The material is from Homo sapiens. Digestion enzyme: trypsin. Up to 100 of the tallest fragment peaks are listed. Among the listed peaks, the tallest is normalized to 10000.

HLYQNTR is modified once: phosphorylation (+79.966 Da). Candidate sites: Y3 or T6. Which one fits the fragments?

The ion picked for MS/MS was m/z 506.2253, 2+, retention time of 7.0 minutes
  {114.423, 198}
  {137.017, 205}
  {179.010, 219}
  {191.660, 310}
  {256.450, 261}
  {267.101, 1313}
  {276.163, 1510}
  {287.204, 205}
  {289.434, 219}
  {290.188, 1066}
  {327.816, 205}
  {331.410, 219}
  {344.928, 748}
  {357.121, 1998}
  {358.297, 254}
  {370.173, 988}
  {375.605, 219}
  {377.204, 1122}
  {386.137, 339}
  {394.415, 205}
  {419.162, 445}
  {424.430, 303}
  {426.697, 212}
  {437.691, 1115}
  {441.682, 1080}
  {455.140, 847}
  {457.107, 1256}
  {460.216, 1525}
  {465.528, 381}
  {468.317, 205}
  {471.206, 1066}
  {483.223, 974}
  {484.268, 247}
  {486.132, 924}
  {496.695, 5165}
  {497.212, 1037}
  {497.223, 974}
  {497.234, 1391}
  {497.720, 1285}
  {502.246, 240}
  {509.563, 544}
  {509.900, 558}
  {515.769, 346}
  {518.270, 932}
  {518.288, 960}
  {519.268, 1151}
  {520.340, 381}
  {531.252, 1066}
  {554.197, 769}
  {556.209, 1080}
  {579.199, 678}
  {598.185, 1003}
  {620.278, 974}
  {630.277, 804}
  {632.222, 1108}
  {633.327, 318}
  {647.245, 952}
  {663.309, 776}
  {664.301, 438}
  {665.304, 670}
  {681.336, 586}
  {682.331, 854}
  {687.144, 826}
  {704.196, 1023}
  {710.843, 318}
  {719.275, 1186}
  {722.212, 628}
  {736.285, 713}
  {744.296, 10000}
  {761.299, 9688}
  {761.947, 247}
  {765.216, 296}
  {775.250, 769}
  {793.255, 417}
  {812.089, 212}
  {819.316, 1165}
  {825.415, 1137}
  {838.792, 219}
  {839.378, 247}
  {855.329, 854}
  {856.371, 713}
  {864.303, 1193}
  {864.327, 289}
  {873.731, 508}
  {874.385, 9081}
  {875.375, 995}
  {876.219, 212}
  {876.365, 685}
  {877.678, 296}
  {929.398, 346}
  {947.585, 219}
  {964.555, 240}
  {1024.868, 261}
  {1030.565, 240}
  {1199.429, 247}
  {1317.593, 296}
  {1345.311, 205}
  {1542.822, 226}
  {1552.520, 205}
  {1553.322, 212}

The site of modification is Y3; the peptide is HLY(ph)QNTR. The ions y2+ at 276.163, y4+ at 518.270 and b5+ at 736.285 fit Y3 and not T6.

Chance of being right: 98%
Fragment ions: y2+ 276.16; b6++ 419.16; y6++ 437.69; prec-H2O++ 497.22; prec-NH3++ 497.72; y4+ 518.27; b5+ 736.29; y5+ 761.30; b6-H2O+ 819.32; y6-H2O+ 856.37; y6+ 874.39